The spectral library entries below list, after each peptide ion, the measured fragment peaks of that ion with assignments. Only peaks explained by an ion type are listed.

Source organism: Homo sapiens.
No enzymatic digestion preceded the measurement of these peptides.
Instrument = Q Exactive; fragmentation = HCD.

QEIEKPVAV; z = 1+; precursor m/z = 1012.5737
70.066 57 imm(P)
84.081 132 imm(K-NH3)
86.097 178 imm(L/I)
101.072 71 a(1)+
102.056 52 imm(E)
197.129 94 PV internal
240.135 322 EK-H2O internal
243.134 166 EI internal
258.109 269 b(2)+
258.145 168 EK internal
268.165 52 PVA internal
371.192 361 b(3)+
371.231 121 IEK internal
385.245 249 y(4)+
396.261 69 KPVA internal
482.223 221 b(4)-H2O+
483.209 165 b(4)-NH3+
500.235 454 b(4)+
513.339 329 y(5)+
610.320 331 b(5)-H2O+
611.311 100 b(5)-NH3+
628.331 320 b(5)+
642.384 127 y(6)+
725.388 46 b(6)+
755.468 80 y(7)+
806.439 61 b(7)-H2O+
807.425 131 b(7)-NH3+
824.447 159 b(7)+
877.477 56 b(8)-H2O+
895.489 183 b(8)+
994.562 464 prec-H2O+
995.546 999 prec-NH3+
Chance of being right: 0.90

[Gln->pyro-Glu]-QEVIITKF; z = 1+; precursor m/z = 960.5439
72.081 106 imm(V)
86.097 460 imm(L/I)
120.081 107 imm(F)
294.181 320 y(2)+
325.223 86 ITK-H2O internal
328.223 80 IIT internal
340.152 180 b(3)+
343.233 81 ITK internal
395.229 412 y(3)+
425.240 398 a(4)+
453.234 999 b(4)+
508.313 218 y(4)+
538.325 64 a(5)+
566.319 339 b(5)+
621.401 60 y(5)+
667.365 295 b(6)+
Chance of being right: 0.98

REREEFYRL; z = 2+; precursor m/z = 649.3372
102.056 82 imm(E)
120.081 102 imm(F)
132.102 209 y(1)+
136.076 89 imm(Y)
286.150 59 b(2)+
442.255 63 b(3)+
562.776 158 y(8)-NH3++
575.276 66 b(8)-NH3++
583.788 437 b(8)++
598.335 64 y(4)+
640.332 294 prec-H2O++
640.824 999 prec-NH3++
Chance of being right: 0.95